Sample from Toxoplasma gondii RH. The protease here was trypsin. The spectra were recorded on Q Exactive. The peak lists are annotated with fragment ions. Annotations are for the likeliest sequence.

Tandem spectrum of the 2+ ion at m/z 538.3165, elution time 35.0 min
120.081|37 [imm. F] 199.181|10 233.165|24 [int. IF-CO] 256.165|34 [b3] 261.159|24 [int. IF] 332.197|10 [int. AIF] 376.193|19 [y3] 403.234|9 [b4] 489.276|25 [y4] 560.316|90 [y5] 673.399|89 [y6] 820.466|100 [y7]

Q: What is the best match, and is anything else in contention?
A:
#1 AAIFLALNSR (prob. 99%)

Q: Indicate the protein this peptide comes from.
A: Rhoptry neck protein 2 (BN1205_007690, A0A0F7V699), residues 704 to 713 (shared; other genes: 1).

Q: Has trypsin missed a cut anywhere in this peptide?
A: No missed sites.